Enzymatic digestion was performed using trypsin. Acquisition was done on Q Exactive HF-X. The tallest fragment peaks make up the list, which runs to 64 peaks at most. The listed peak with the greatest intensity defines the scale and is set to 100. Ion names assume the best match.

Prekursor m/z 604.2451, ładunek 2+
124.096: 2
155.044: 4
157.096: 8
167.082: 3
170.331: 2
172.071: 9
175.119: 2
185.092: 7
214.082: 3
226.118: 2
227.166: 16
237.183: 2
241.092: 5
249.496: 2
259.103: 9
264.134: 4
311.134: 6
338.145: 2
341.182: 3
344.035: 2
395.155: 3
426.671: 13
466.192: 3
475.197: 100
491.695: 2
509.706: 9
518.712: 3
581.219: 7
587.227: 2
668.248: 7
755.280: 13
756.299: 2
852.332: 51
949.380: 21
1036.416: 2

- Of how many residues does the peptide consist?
  The peptide has 12 residues.

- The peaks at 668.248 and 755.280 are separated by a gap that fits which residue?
  The two peaks differ by 87.032; this matches serine (S), residue mass 87.032.

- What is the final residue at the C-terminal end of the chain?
  Arginine (R).

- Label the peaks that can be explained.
  - y9 2+, 475.197
- y8, 852.332
- y9, 949.380
- y7, 755.280
- y8 2+, 426.671
- y10-H2O 2+, 509.706
- b3, 259.103
- b2, 172.071
- SP-CO internal, 157.096
- SP internal, 185.092
- y6, 668.248
- y5, 581.219
- b3-H2O, 241.092
- b2-NH3, 155.044
- y9-H2O 2+, 466.192
- y3, 395.155
- y10 2+, 518.712
- SP-H2O internal, 167.082
- y1, 175.119
- y10, 1036.416
- b4-H2O, 338.145

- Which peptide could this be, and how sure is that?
  - GNSPPSSGEAC[+45.9877]R (0.99)

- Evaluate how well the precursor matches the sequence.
  The calculated m/z is 604.2452, so the error is -0.1 ppm.